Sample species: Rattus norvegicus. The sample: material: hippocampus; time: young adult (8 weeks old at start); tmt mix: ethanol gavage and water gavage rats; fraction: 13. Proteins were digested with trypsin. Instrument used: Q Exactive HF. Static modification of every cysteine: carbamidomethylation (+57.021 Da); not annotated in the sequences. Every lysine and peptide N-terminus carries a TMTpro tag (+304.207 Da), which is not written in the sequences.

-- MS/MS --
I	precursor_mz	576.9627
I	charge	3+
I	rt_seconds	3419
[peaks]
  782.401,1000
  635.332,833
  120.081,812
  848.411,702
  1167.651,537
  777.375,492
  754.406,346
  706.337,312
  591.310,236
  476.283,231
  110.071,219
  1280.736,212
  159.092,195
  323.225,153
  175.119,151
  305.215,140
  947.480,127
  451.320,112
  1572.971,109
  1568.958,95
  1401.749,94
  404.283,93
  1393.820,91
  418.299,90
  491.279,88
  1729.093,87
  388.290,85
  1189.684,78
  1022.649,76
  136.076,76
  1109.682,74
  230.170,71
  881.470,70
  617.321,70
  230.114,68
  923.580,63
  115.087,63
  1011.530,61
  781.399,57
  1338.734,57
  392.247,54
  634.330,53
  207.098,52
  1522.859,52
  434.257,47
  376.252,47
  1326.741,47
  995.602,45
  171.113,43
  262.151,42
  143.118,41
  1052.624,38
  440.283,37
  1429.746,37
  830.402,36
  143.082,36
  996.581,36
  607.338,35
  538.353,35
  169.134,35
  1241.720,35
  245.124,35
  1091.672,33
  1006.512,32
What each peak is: 175.119 y1 | 262.151 y2 | 476.283 y4 | 591.310 y5 | 706.337 y6 | 777.375 y7 | 848.411 y8 | 947.480 y9 | 376.252 b1 | 491.279 b2 | 635.332 b4 | 782.401 b5 | 881.470 b6 | 245.124 y2-NH3 | 830.402 y8-H2O | 617.321 b4-H2O | 607.338 a4 | 754.406 a5 | 115.087 internal AA-CO | 143.082 internal AA | 143.118 internal VA-CO | 171.113 internal VA | 120.081 imm. F | 305.215 tag ion
Candidates: {"ADSGFVAADDTLSR": 0.99}
Molecular formula: C67[13C]7H118N18[15N]2O27
Monoisotopic mass: 1727.8651 Da
Precursor mass error: +0.7 ppm
Matched intensity: 63%
Bonds covered: 11 of 13
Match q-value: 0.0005
Protein: Syntaphilin (Snph, B5DF41)
Organism: Rattus norvegicus
Observed mass: 1727.866 Da
Residues whose order the peaks leave open: S3-G4, T11-L12